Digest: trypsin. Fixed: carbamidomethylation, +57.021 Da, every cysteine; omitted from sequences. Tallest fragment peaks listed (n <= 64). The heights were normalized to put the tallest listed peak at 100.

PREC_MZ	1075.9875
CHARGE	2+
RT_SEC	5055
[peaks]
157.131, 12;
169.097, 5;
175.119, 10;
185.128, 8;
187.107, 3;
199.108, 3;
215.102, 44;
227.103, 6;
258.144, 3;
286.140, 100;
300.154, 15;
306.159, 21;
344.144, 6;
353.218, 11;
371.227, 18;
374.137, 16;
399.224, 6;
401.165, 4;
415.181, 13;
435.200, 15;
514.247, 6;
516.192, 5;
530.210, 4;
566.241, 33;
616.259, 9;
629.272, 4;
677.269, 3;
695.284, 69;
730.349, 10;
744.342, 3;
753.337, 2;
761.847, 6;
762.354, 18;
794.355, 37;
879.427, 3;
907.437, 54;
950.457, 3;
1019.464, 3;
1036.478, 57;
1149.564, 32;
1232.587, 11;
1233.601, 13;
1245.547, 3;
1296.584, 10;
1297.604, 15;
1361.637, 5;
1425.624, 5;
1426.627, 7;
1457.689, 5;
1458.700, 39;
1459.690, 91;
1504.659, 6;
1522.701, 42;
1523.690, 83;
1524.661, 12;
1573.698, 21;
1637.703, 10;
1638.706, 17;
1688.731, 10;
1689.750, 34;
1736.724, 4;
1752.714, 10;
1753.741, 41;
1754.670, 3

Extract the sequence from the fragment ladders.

Precursor record: m/z 1075.9875 | charge 2+ | neutral mass 2149.960 Da.

Series: y; read from: C-terminus; start: water plus a proton (19.018):
y1 175.119: +156.101 = R
y2 306.159: +131.040 = M
y3 435.200: +129.041 = E
y4 566.241: +131.041 = M
y5 695.284: +129.043 = E
y6 794.355: +99.071 = V
y7 907.437: +113.082 = L/I
y8 1036.478: +129.041 = E
y9 1149.564: +113.086 = L/I
y10 1296.584: +147.020 = M(+15.99)
y11 1425.624: +129.040 = E
y13 1637.703: +212.079 = possibly D + P
What is left from the last y ion to MH+: 513.26 = a gap, left open

We read the b series from the N-terminus, starting from a proton (1.007):
b2 215.102: +214.095 = possibly D + V
b3 286.140: +71.038 = A
b4 399.224: +113.084 = L/I
b5 514.247: +115.023 = D
b6 629.272: +115.025 = D

From b 629.272, y 1425.624 and the neutral mass: 97.08 = P

Sequence with mass gaps: [214.095 Da]ALDDPEM(ox)LELVEMEMR. Read L as L or I.

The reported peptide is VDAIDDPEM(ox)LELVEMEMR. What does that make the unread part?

214.095: VD, 214.095 by calculation
Total: 2149.958 Da calculated, 2149.960 Da from the precursor.

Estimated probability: 0.99
Peaks accounted for:
- internal AI-CO, 157.131
- y1+, 175.119
- internal AI, 185.128
- a2+, 187.107
- internal PE-CO, 199.108
- b2+, 215.102
- internal PE, 227.103
- a3+, 258.144
- b3+, 286.140
- internal DAI, 300.154
- y2+, 306.159
- internal IDD, 344.144
- a4+, 371.227
- internal PEM(ox), 374.137
- b4+, 399.224
- internal DAID, 415.181
- y3+, 435.200
- b5+, 514.247
- y4+, 566.241
- internal PEM(ox)LE, 616.259
- b6+, 629.272
- y5-H2O+, 677.269
- y5+, 695.284
- y12-NH3++, 753.337
- y12++, 761.847
- y6+, 794.355
- y7+, 907.437
- y8-NH3+, 1019.464
- y8+, 1036.478
- y9+, 1149.564
- y10+, 1296.584
- y11-CH4SO+, 1361.637
- y11+, 1425.624
- y11+ iso1, 1426.627
- y12-CH4SO+, 1458.700
- y12+, 1522.701
- y13+, 1637.703
- y13+ iso1, 1638.706